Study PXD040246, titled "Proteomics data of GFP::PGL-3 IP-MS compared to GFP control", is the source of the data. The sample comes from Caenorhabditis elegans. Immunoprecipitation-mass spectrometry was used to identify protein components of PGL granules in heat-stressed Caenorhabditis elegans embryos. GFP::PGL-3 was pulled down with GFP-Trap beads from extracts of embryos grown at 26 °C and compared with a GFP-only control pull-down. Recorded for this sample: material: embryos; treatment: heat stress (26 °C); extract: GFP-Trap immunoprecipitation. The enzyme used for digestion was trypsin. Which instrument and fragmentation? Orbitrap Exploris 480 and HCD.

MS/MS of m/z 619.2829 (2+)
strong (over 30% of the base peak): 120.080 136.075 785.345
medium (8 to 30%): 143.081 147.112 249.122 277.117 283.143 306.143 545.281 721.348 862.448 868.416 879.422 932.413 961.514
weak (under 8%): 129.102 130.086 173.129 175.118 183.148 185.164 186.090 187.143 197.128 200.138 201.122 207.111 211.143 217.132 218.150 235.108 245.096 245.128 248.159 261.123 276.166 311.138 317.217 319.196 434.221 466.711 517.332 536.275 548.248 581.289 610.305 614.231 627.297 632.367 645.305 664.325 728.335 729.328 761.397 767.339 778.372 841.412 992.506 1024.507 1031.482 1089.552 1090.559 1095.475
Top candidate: AAYFGM[Oxidation]FDTAK
Posterior probability: 99%
Runners-up: none close
PTMs: oxidation on M6
Share of listed intensity explained: 66%
Cleavages seen: 8 of 10
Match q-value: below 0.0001
Residues the ladder does not order: G5-M6
Fragment annotation:
imm(F): 120.080
y(1)-H2O: 129.102
y(1)-NH3: 130.086
imm(Y): 136.075
b(2): 143.081
y(1): 147.112
y(2)-H2O: 200.138
y(2)-NH3: 201.122
int. AY-CO: 207.111
y(2): 218.150
int. AY: 235.108
int. YF-CO: 283.143
b(3): 306.143
int. YF: 311.138
y(3): 319.196
y(4): 434.221
y(8)²⁺: 466.711
y(5): 581.289
y(6)-CH4SO: 664.325
y(7)-CH4SO: 721.348
y(7)-H2O: 767.339
y(7): 785.345
y(8)-CH4SO: 868.416
y(8): 932.413
y(9)-CH4SO: 1031.482
y(9): 1095.475